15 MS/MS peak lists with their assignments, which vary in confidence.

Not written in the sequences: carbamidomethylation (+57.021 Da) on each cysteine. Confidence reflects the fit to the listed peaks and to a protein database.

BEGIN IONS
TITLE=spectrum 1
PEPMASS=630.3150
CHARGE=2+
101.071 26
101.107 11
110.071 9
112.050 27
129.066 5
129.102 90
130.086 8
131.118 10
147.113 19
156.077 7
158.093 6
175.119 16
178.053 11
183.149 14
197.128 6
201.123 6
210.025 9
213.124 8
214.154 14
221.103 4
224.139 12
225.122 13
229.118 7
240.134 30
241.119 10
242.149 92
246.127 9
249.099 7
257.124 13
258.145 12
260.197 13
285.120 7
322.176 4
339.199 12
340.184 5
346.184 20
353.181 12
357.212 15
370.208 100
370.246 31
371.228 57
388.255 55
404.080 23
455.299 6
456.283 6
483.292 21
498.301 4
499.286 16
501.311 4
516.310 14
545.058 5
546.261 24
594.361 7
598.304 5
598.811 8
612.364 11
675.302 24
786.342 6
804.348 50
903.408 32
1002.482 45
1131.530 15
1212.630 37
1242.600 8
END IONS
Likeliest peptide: KEVVEEAENGR
Reliability: 99%
Assignments: a1 = 101.11; y1-NH3 = 158.09; y1 = 175.12; b2-H2O = 240.13; b2-NH3 = 241.12; b2 = 258.15; b3-H2O = 339.20; b3-NH3 = 340.18; y3 = 346.18; b3 = 357.21; b4 = 456.28; y5 = 546.26; y6 = 675.30; y7-H2O = 786.34; y7 = 804.35; y8 = 903.41; y9 = 1002.48; y10 = 1131.53

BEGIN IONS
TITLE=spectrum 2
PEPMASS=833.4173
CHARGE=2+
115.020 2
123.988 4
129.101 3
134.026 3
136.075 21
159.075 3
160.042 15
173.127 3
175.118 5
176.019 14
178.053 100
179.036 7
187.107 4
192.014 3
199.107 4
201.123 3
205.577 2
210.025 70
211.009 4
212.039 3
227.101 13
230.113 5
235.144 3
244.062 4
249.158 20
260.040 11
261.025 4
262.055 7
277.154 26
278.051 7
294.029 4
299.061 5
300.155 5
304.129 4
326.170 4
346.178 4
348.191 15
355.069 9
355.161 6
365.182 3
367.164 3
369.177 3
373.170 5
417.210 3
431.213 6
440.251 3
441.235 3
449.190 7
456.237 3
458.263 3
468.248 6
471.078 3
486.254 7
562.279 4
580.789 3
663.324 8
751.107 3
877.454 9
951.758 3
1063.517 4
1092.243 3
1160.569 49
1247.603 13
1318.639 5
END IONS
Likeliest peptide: YLAASPGETITINCR
Reliability: 99%
Assignments: immonium Y = 136.08; y1 = 175.12; int. AAS = 230.11; a2 = 249.16; b2 = 277.15; b3 = 348.19; y3 = 449.19; y4 = 562.28; y10++ = 580.79; y5 = 663.32; y7 = 877.45; y9 = 1063.52; y10 = 1160.57; y11 = 1247.60; y12 = 1318.64

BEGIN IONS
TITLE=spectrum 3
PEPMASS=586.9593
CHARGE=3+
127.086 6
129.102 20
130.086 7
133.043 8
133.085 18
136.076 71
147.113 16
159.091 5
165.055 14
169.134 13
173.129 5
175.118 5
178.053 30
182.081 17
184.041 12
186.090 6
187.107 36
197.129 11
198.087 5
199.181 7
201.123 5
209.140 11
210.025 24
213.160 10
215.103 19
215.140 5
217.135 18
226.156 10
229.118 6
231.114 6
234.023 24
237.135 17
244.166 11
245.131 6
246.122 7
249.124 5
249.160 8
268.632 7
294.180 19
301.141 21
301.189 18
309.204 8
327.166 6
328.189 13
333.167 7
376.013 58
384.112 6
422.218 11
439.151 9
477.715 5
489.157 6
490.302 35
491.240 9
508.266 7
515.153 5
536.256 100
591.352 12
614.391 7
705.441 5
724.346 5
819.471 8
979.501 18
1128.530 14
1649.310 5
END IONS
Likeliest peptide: HVNANPFCDLTPVFK
Reliability: 99%
Assignments: y1-H2O = 129.10; y1-NH3 = 130.09; immonium C(cam) = 133.04; y1 = 147.11; y3++ = 197.13; a2 = 209.14; b2 = 237.14; b5++ = 268.63; y2 = 294.18; b3-H2O = 333.17; b4 = 422.22; y4 = 490.30; a5 = 508.27; b5 = 536.26; y5 = 591.35; b13-H2O++ = 724.35; y7 = 819.47; y8 = 979.50

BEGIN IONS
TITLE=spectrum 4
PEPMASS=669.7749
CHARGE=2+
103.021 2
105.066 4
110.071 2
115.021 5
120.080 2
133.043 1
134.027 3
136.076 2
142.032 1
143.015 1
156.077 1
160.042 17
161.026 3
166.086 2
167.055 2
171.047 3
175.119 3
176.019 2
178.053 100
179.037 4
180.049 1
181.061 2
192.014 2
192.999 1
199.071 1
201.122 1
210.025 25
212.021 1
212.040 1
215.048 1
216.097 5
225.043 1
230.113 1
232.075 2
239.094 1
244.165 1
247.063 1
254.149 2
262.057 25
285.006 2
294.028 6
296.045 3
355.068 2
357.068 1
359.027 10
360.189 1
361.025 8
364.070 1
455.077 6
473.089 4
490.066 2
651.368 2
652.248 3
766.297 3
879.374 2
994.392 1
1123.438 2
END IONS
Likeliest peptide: SQEDLNGMCER
Reliability: 90%
Assignments: immonium C(cam) = 133.04; y1 = 175.12; b2-NH3 = 199.07; b2 = 216.10; y5 = 652.25; y6 = 766.30; y7 = 879.37; y8 = 994.39; y9 = 1123.44

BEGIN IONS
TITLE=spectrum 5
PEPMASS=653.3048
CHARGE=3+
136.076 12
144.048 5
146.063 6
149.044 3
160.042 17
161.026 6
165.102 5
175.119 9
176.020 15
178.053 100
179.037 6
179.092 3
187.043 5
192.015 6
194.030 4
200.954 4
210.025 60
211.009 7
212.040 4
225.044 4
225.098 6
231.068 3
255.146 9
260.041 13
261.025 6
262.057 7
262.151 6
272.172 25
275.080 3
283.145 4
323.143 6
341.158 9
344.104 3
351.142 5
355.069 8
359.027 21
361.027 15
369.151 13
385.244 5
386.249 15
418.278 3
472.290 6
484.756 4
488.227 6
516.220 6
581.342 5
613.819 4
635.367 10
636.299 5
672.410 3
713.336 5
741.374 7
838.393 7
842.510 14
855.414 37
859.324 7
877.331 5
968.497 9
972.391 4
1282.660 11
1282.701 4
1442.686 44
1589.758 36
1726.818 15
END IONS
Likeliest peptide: (-17.03)-QGASGMCTTLISSNGYLSK
Reliability: 60%
Assignments: immonium Y = 136.08; y9++ = 484.76; y8-NH3 = 838.39; y8 = 855.41; b9-H2O = 859.32; b9 = 877.33; y9 = 968.50; b10-H2O = 972.39

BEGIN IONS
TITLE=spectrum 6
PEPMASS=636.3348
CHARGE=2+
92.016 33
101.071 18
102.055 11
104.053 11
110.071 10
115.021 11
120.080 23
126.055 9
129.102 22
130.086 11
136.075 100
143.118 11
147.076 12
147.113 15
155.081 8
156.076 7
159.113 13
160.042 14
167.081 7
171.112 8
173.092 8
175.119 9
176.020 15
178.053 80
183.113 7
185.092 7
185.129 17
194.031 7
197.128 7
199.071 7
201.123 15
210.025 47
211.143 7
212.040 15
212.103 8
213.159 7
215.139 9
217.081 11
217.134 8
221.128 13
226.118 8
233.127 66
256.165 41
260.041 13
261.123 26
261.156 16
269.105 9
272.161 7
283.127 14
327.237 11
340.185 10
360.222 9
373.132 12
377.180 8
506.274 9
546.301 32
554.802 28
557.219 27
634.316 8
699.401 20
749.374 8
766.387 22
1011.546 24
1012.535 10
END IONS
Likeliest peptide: YPPGGTPLEVNK
Reliability: 99%
Assignments: immonium E = 102.06; y1-H2O = 129.10; y1-NH3 = 130.09; immonium Y = 136.08; y1 = 147.11; int. PGG = 212.10; a2 = 233.13; b2 = 261.12; y2 = 261.16; int. PLE = 340.19; y3 = 360.22; y10++ = 506.27; y11++ = 554.80; y6 = 699.40; y10 = 1011.55

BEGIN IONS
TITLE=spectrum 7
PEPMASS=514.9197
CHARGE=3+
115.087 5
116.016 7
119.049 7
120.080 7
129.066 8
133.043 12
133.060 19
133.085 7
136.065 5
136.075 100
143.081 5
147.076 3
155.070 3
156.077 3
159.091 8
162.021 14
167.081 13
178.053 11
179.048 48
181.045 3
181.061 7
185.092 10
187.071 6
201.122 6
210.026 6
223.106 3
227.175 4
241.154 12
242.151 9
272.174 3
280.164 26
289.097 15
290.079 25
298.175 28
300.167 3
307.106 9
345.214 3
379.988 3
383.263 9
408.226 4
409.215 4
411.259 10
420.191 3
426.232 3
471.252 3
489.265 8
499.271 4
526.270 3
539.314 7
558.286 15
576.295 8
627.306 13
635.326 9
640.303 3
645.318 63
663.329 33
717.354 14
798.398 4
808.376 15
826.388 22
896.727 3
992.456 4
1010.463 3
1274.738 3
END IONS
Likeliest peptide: QEKMSIYQAMWK
Reliability: 60%
Assignments: immonium Y = 136.08; immonium W = 159.09; b3-NH3++ = 185.09; y5 = 663.33; b6 = 717.35; y6 = 826.39

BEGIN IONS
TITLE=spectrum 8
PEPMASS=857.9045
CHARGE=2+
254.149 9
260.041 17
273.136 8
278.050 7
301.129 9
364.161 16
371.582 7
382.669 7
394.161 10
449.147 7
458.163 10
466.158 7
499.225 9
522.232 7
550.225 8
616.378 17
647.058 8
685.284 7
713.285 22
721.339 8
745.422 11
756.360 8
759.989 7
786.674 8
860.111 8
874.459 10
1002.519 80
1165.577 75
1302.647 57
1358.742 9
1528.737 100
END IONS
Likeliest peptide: ADPEHYGAEEGVATLR
Reliability: 90%
Assignments: int. HY-CO = 273.14; int. HY = 301.13; int. PEH = 364.16; a5 = 522.23; b5 = 550.23; y6 = 616.38; b6 = 713.29; y7 = 745.42; y14-NH3++ = 756.36; y8 = 874.46; y10 = 1002.52; y11 = 1165.58; y12 = 1302.65; y14 = 1528.74

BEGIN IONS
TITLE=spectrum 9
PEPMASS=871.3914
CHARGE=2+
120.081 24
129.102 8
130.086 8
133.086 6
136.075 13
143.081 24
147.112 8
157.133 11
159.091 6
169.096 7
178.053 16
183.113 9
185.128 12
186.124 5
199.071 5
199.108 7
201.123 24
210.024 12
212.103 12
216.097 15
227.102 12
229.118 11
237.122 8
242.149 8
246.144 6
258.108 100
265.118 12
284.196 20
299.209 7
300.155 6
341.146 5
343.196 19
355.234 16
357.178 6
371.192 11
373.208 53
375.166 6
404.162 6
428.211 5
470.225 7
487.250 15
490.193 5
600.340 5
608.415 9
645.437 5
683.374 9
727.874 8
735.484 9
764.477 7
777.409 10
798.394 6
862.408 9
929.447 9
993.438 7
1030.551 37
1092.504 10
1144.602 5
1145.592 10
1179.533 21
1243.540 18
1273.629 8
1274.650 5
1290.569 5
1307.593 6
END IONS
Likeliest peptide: AADLQSYMDM(+15.99)LNPEK
Reliability: 70%
Lower-ranked matches: AADLQSYM(+15.99)DMLNPEK (25%)
Assignments under the best match: y1-H2O = 129.10; y1-NH3 = 130.09; immonium Y = 136.08; b2 = 143.08; y1 = 147.11; b3 = 258.11; int. ADL = 300.16; int. NPE = 341.15; a4 = 343.20; int. DLQ = 357.18; b4 = 371.19; y3 = 373.21; int. ADLQ = 428.21; y4-NH3 = 470.23; y4 = 487.25; int. DM(+15.99)LN = 490.19; y5 = 600.34; y6-CH4SO = 683.37; y7-CH4SO = 798.39; y7 = 862.41; y8 = 993.44; y9-CH4SO = 1092.50; y10-CH4SO = 1179.53; y10 = 1243.54; y11-CH4SO = 1307.59

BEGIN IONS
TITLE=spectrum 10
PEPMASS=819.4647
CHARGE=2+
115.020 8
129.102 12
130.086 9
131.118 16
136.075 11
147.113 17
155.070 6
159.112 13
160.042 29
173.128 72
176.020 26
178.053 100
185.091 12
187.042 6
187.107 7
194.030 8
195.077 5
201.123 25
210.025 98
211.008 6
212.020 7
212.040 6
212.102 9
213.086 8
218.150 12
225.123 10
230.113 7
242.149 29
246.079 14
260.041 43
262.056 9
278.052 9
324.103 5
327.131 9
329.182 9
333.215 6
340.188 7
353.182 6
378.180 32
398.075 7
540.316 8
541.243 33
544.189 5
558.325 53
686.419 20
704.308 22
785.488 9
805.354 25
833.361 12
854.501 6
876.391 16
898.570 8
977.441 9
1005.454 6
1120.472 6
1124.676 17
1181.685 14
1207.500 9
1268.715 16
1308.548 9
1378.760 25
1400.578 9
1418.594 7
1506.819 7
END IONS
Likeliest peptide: LQQSGPELVKPGASVK
Reliability: 99%
Assignments: y1-H2O = 129.10; y1-NH3 = 130.09; y1 = 147.11; b2-NH3 = 225.12; b2 = 242.15; y3 = 333.22; int. PEL = 340.19; b3-NH3 = 353.18; y6-H2O = 540.32; y6 = 558.33; y7 = 686.42; y8 = 785.49; y9 = 898.57; y11 = 1124.68; y12 = 1181.69; y13 = 1268.72; y14-H2O = 1378.76; y15-H2O = 1506.82

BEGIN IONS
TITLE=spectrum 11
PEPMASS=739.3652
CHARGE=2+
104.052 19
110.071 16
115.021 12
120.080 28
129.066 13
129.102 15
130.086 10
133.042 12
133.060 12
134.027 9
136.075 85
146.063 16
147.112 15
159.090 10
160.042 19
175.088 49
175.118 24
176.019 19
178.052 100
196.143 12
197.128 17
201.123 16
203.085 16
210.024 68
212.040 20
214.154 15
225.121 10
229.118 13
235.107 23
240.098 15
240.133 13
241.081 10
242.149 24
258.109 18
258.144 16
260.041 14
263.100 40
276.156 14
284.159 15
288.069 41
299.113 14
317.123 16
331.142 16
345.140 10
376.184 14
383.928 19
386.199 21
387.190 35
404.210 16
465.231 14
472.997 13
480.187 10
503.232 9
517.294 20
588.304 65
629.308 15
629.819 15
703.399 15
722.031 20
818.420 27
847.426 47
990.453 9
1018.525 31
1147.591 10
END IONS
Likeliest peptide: MAQESLDSVLQEK
Reliability: 99%
Assignments: immonium M = 104.05; y1-H2O = 129.10; y1-NH3 = 130.09; y1 = 147.11; a2 = 175.09; b2 = 203.09; y2-H2O = 258.14; y2 = 276.16; b3 = 331.14; int. QES = 345.14; y3-H2O = 386.20; y3-NH3 = 387.19; y3 = 404.21; y4 = 517.29; y11-H2O++ = 629.31; y11-NH3++ = 629.82; y6 = 703.40; y7 = 818.42; y9 = 1018.53; y10 = 1147.59

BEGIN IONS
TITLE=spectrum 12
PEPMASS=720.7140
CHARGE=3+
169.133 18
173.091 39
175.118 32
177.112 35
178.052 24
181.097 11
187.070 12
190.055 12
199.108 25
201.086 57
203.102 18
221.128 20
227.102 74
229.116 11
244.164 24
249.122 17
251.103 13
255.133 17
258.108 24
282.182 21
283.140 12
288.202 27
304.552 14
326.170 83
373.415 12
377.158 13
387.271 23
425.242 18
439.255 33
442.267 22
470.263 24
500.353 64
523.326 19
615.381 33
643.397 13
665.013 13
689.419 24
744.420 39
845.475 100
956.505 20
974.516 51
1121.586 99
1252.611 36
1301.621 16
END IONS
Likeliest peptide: AELGVPEVLMFETEDLVLR
Reliability: 99%
Assignments: a2 = 173.09; y1 = 175.12; int. PE-CO = 199.11; b2 = 201.09; int. PE = 227.10; int. EV = 229.12; y2 = 288.20; int. VPE = 326.17; y3 = 387.27; int. PEVL = 439.26; a5 = 442.27; b5 = 470.26; y4 = 500.35; y5 = 615.38; y6 = 744.42; y7 = 845.48; y8-H2O = 956.51; y8 = 974.52; y9 = 1121.59; y10 = 1252.61

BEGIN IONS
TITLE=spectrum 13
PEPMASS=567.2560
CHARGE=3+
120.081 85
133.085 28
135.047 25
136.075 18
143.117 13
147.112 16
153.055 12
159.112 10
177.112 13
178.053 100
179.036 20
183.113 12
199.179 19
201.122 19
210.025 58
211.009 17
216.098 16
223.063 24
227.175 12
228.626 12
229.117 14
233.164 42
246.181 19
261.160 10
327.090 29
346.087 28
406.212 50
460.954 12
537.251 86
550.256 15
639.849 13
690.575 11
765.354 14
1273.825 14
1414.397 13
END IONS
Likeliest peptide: FLDDDLTDDIMCVK
Reliability: 90%
Assignments: immonium F = 120.08; y1 = 147.11; a2 = 233.16; y2 = 246.18; b2 = 261.16; int. DDD = 346.09; y3 = 406.21; y4 = 537.25; y6 = 765.35

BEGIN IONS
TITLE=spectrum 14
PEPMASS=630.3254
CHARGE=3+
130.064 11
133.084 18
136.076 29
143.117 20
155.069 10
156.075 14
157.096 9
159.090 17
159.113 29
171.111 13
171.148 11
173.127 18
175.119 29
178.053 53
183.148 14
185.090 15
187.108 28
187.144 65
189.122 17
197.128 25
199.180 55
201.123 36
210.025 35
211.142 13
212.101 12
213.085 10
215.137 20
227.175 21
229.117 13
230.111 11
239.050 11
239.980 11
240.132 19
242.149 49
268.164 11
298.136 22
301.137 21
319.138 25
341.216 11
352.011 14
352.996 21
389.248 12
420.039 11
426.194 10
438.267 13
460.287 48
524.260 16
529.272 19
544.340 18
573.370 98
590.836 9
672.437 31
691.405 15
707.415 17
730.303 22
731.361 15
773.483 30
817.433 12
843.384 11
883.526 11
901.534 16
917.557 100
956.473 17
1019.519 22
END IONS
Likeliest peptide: ASVGSDSSPAEQTVLATLR
Reliability: 90%
Assignments: y1 = 175.12; b3-H2O = 240.13; int. PAE = 298.14; y3 = 389.25; int. PAEQ = 426.19; y4 = 460.29; y5 = 573.37; y11-H2O++ = 590.84; y6 = 672.44; y7 = 773.48; y8-H2O = 883.53; y8 = 901.53

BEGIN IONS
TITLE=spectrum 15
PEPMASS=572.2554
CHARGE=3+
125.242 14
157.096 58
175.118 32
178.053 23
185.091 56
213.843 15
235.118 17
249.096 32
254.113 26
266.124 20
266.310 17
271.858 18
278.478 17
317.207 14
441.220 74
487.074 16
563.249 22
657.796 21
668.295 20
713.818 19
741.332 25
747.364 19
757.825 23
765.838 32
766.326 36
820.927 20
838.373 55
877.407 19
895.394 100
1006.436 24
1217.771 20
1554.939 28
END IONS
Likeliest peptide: SPSEGPHQGPGQDHER
Reliability: 90%
Assignments: a2 = 157.10; y1 = 175.12; b2 = 185.09; int. PH = 235.12; b3-H2O = 254.11; int. HQ = 266.12; y3 = 441.22; y12++ = 657.80; y13-NH3++ = 713.82; y6 = 741.33; y14++ = 765.84; y7 = 838.37; y8-H2O = 877.41; y8 = 895.39; y9-NH3 = 1006.44

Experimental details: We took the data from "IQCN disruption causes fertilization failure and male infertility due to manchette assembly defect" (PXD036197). This sample is of Mus musculus origin. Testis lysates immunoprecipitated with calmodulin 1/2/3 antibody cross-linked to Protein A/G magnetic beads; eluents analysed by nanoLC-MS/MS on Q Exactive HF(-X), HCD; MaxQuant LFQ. Digestion of the proteins employed trypsin. The peptides were measured on Q Exactive HF. The peak lists were processed by MaxQuant, which moves fragments of known charge to their 1+ m/z.